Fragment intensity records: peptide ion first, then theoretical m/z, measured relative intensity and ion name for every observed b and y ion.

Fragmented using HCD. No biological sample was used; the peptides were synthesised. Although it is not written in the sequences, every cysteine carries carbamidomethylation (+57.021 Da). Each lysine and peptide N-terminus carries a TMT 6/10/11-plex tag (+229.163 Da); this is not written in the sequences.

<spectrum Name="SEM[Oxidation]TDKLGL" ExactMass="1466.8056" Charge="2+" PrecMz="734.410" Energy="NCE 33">
<mz>317.202 446.245 576.313 583.810 593.280 640.352 668.863 774.492 809.355 875.540 1022.575</mz>
<intensity>561 794 150 698 164 917 561 739 999 219 164</intensity>
<annotation>"b1" "b2" "y8²⁺" "b6²⁺" "b3" "b7²⁺" "b8²⁺" "y5" "b5" "y6" "y7"</annotation>
</spectrum>

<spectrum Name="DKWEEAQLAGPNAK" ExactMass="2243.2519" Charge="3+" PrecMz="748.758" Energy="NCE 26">
<mz>329.708 345.197 351.731 358.219 376.276 393.737 447.313 450.279 509.292 561.356 573.813 609.332 658.409 673.361 715.430 729.903 765.422 786.467 793.933 899.551 934.999 950.538 1017.577 1027.610 1098.647 1146.620 1217.657 1227.689 1345.715 1458.799 1529.836 1586.858</mz>
<intensity>169 52 13 91 104 39 91 39 91 65 143 156 350 818 714 882 999 467 506 143 39 39 13 39 26 26 39 26 52 39 39 39</intensity>
<annotation>"y4²⁺" "b1" "b2²⁺" "y5²⁺" "y1" "y6²⁺" "y2" "y7²⁺" "b4²⁺" "y3" "b5²⁺" "b6²⁺" "y4" "b7²⁺" "y5" "b8²⁺" "b9²⁺" "y6" "b10²⁺" "y7" "b13²⁺" "y13²⁺" "b4" "y8" "y9" "b5" "b6" "y10" "b7" "b8" "b9" "b10"</annotation>
</spectrum>

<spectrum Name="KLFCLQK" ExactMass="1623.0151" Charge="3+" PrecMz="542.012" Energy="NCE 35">
<mz>252.671 294.218 309.213 350.760 376.276 389.228 424.294 462.762 560.851 587.428 617.418 624.881 700.512 777.449 847.581 924.517 1007.611 1037.602 1120.695 1248.754</mz>
<intensity>30 829 20 999 859 40 859 10 370 180 470 370 80 460 90 280 70 220 70 60</intensity>
<annotation>"y2²⁺" "b1²⁺" "y3²⁺" "b2²⁺" "y1" "y4²⁺" "b3²⁺" "y5²⁺" "b5²⁺" "b1" "y3" "b6²⁺" "b2" "y4" "b3" "y5" "b4" "y6" "b5" "b6"</annotation>
</spectrum>

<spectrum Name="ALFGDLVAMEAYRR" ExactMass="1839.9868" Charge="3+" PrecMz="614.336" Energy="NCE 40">
<mz>175.119 283.164 301.207 413.205 414.291 448.724 498.258 554.800 561.360 618.381 694.363 714.359 733.408 770.901 825.404 833.945 846.492 896.441 945.561 1016.598</mz>
<intensity>280 100 190 50 250 50 50 190 100 50 70 40 999 50 50 30 330 80 50 40</intensity>
<annotation>"y1" "y4²⁺" "b1" "y6²⁺" "b2" "y7²⁺" "y8²⁺" "y9²⁺" "b3" "b4" "y5" "y12²⁺" "b5" "y13²⁺" "y6" "b13²⁺" "b6" "y7" "b7" "b8"</annotation>
</spectrum>

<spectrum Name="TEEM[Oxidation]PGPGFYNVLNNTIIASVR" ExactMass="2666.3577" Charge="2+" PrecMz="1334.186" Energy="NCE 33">
<mz>175.119 274.187 331.218 361.219 432.257 460.260 545.341 589.303 658.425 736.339 759.472 833.391 873.515 890.413 966.521 987.558 1044.487 1100.642 1191.555 1199.711 1313.754 1354.619 1476.817 1777.960 1932.034</mz>
<intensity>290 70 200 240 460 410 290 999 80 929 80 40 130 200 300 220 40 250 70 60 140 50 90 60 60</intensity>
<annotation>"y1" "y2" "b1" "y3" "y4" "b2" "y5" "b3" "y6" "b4" "y7" "b5" "y8" "b6" "y18²⁺" "y9" "b8" "y10" "b9" "y11" "y12" "b10" "y13" "y16" "y18"</annotation>
</spectrum>

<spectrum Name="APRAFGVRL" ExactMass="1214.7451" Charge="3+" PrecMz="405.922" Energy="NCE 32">
<mz>132.102 277.684 288.203 296.184 301.207 313.203 386.737 387.271 398.260 415.248 444.293 458.280 464.782 591.361 662.398 829.488</mz>
<intensity>140 679 60 80 999 70 80 110 30 649 969 300 669 470 380 20</intensity>
<annotation>"y1" "b3²⁺" "y2" "y5²⁺" "b1" "b4²⁺" "b5²⁺" "y3" "b2" "b6²⁺" "y4" "y8²⁺" "b7²⁺" "y5" "y6" "b6"</annotation>
</spectrum>

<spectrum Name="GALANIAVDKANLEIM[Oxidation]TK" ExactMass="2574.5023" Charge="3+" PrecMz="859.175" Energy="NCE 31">
<mz>287.192 358.229 376.276 471.313 477.323 542.350 624.359 656.393 706.437 737.443 741.956 761.457 769.477 798.977 840.514 855.519 920.041 976.583 1054.609</mz>
<intensity>166 500 666 500 500 500 166 500 500 166 666 999 333 666 333 500 500 166 500</intensity>
<annotation>"b1" "b2" "y1" "b3" "y2" "b4" "y3" "b5" "b10²⁺" "y4" "b11²⁺" "y9²⁺" "b6" "b12²⁺" "b7" "b13²⁺" "b14²⁺" "b15²⁺" "b9"</annotation>
</spectrum>

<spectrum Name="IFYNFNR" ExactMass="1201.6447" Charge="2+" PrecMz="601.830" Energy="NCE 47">
<mz>175.119 289.162 343.254 436.230 490.323 550.273 653.386 713.337 767.429 860.405</mz>
<intensity>819 120 999 90 949 90 340 90 240 120</intensity>
<annotation>"y1" "y2" "b1" "y3" "b2" "y4" "b3" "y5" "b4" "y6"</annotation>
</spectrum>

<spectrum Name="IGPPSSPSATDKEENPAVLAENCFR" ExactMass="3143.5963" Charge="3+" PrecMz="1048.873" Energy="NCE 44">
<mz>175.119 322.187 343.254 400.276 482.218 497.328 596.261 681.413 725.304 768.445 796.341 909.425 927.996 952.530 985.018 1008.493 1023.567 1079.530 1176.583 1239.642 1290.626 1401.682 1419.669 1548.711</mz>
<intensity>619 190 989 999 120 150 549 190 130 280 290 290 70 80 130 200 60 130 639 100 240 40 140 80</intensity>
<annotation>"y1" "y2" "b1" "b2" "y3" "b3" "y4" "b5" "y5" "b6" "y6" "y7" "b14²⁺" "b8" "b15²⁺" "y8" "b9" "y9" "y10" "b11" "y11" "y24²⁺" "y12" "y13"</annotation>
</spectrum>

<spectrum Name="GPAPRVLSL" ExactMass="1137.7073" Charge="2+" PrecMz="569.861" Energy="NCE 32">
<mz>219.134 287.192 354.721 455.282 504.314 852.530</mz>
<intensity>500 500 500 999 500 500</intensity>
<annotation>"y2" "b1" "b5²⁺" "b3" "b8²⁺" "y8"</annotation>
</spectrum>